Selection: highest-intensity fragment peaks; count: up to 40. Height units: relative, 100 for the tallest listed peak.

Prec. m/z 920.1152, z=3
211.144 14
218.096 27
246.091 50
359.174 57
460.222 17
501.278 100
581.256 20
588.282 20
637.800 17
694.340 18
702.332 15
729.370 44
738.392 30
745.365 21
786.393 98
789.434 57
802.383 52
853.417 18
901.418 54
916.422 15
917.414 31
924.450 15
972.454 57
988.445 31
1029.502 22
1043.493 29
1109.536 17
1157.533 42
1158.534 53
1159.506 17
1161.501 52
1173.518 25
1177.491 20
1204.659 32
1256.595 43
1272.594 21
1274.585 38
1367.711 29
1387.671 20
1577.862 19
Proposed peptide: NMITGAAQM(+15.99)DGAILVVNAADGPMPQTR [0.80] / NMITGAAQMDGAILVVNAADGPM(+15.99)PQTR [0.15]
From protein: Elongation factor Tu (tuf1, A1B002)
Location: 86-112
Species: Paracoccus denitrificans
Peak identities, assuming the first: 218.10: a2; 246.09: b2; 359.17: b3; 460.22: b4; 501.28: y4; 588.28: b6; 729.37: y6; 786.39: y7; 901.42: y8; 972.45: y9; 1043.49: y10; 1157.53: y11; 1158.53: y11 isotope; 1177.49: b12; 1256.60: y12

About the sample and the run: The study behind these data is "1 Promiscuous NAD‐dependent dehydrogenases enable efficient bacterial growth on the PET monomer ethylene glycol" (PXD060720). Source species: Paracoccus denitrificans SD1. enzyme=trypsin. Mass spectrometer Orbitrap Exploris 480, fragmentation HCD.